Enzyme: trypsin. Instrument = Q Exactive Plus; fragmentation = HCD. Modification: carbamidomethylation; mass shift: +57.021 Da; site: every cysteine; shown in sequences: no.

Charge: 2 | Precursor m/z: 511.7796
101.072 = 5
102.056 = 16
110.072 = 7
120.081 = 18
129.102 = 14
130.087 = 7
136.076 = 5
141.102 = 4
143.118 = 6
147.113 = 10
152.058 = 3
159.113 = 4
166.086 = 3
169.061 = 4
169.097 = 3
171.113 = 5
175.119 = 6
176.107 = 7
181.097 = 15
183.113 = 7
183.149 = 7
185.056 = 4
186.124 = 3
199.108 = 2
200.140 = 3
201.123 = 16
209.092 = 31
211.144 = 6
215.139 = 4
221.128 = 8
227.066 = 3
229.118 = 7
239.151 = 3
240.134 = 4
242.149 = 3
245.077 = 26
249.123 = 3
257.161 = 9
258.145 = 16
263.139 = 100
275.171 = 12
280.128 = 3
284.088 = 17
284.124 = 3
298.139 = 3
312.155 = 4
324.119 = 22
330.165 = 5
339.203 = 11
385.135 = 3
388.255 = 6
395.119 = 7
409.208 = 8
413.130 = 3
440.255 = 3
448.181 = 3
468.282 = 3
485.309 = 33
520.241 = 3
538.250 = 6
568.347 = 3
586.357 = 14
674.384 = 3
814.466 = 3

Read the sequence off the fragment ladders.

Given a precursor m/z of 511.7796 and a charge of 2+, the neutral mass equals 1021.545 Da.

y series, reading in from the C-terminus, initial value water plus a proton (19.018):
y1 147.113: +128.095 = K
y2 275.171: +128.058 = Q
y3 388.255: +113.084 = L/I
y4 485.309: +97.054 = P
y5 586.357: +101.048 = T
y7 814.466: +228.109 = a mass that would fit D + L/I, or E + V, or M + P
Delta mass, final y ion to intact peptide (MH+): 208.09 = a mass that would fit A + H

b ladder from the N-terminus, baseline proton = 1.007:
b2 209.092: +208.085 = a mass that would fit A + H
b3 324.119: +115.027 = D
b5 538.250: +214.131 = a mass that would fit L/I + T

Joining the ladders at b 324.119 and y 586.357: 113.08 = L/I

Partial sequence: (208.085 Da)DLTPLQK. L stands for leucine or isoleucine, which have the same mass.

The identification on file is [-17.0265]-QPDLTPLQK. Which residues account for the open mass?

Gap 208.085 -> [-17.0265]-QP (208.085)
The whole peptide comes to 1021.544 Da, against 1021.545 measured.

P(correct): 99%
Explained peaks:
147.113 → y(1)
275.171 → y(2)
388.255 → y(3)
485.309 → y(4)
586.357 → y(5)
814.466 → y(7)
209.092 → b(2)
324.119 → b(3)
538.250 → b(5)
129.102 → y(1)-H2O
130.087 → y(1)-NH3
257.161 → y(2)-H2O
258.145 → y(2)-NH3
468.282 → y(4)-NH3
568.347 → y(5)-H2O
520.241 → b(5)-H2O
181.097 → a(2)
312.155 → DLT-H2O internal
330.165 → DLT internal
339.203 → PLQ internal
101.072 → imm. Q